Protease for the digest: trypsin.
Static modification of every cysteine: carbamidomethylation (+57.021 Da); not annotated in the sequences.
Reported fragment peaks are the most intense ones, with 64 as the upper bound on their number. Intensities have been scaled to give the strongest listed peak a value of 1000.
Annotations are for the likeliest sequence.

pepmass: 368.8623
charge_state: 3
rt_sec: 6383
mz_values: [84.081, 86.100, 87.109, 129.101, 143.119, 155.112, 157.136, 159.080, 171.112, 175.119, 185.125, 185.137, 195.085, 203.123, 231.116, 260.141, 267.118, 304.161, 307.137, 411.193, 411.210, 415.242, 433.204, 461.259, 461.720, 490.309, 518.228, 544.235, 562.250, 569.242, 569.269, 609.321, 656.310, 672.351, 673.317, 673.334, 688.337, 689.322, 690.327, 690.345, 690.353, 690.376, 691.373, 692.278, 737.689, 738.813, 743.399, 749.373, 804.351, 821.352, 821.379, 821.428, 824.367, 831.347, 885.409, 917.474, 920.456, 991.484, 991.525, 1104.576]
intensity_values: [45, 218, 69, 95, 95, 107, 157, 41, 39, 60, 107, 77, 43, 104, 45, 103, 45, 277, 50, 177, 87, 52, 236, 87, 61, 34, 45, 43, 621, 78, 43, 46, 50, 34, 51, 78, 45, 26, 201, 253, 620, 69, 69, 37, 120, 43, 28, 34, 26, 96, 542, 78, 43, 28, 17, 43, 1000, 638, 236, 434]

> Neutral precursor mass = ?
Computed: 1103.565 Da. Method: (m/z − 1.00728) × 3.

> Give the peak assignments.
imm K-NH3 at 84.081 | internal-AV-CO at 143.119 | a2 at 157.136 | internal-AV at 171.112 | y1 at 175.119 | internal-VM-CO at 203.123 | internal-VM at 231.116 | internal-MK at 260.141 | y2 at 304.161 | y6++ at 411.193 | b4 at 415.242 | y3 at 433.204 | internal-MKEE at 518.228 | y4-H2O at 544.235 | y4 at 562.250 | y5-NH3 at 673.317 | y5 at 690.345 | y6-NH3 at 804.351 | y6 at 821.379 | y7 at 920.456 | y8 at 991.484 | precursor at 1104.576

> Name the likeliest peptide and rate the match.
  LAVMKEEER - high, 99%

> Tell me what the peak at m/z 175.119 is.
m/z 175.119 is y1: the last residue (R), charge 1+.

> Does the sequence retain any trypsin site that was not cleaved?
Missed cleavages: 1; C-terminal to K5.

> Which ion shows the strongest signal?
At m/z 920.456: y7, corresponding to the last 7 residues (VMKEEER), charge 1+.

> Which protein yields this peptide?
DUF1104 domain-containing protein (HGK51_00600, A0ABD7CAW1, Helicobacter pylori), residues 55 to 63 (not unique: other genes encoding it, 8).